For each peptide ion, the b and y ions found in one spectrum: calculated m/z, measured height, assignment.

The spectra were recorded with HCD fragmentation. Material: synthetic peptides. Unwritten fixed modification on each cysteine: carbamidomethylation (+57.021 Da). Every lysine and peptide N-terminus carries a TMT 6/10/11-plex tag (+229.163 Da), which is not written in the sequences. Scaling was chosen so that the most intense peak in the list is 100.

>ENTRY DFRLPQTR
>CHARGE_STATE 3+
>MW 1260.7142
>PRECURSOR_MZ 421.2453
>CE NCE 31
  m/z (Th) Relative %        Ion
    459.27        100       y7++
    345.20         51         b1
    501.28         23         y4
    324.69         12       b3++
    614.36          9         y5
    175.12          7         y1
    251.14          6       y4++
    493.78          5       b6++
    492.27          4         b2
    544.31          4       b7++
    381.23          3       b4++
    404.23          3         y3
    276.17          2         y2
    307.68          1       y5++
//

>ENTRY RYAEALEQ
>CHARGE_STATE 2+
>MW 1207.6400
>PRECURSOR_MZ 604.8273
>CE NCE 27
  m/z (Th) Relative %        Ion
    531.79        100       b7++
   1062.58         38         b7
    933.54         31         b6
    147.08         24         y1
    467.27         21       b6++
    820.45         11         b5
    375.21          9       b4++
    749.41          8         b4
    410.73          7       b5++
    276.12          5         y2
    386.27          3         b1
    460.24          2         y4
    620.37          2         b3
    389.20          1         y3
//

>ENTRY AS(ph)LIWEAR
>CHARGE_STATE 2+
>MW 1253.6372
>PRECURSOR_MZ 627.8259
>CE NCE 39
  m/z (Th) Relative %        Ion
    246.16        100         y2
    175.12         55         y1
    301.21         23         b1
    561.28         15         y4
    694.37         13         b4
    787.45         11         y6
    674.36          8         y5
    375.20          6         y3
    468.21          5         b2
    581.29          3         b3
    880.45          3         b5
   1009.50          2         b6
//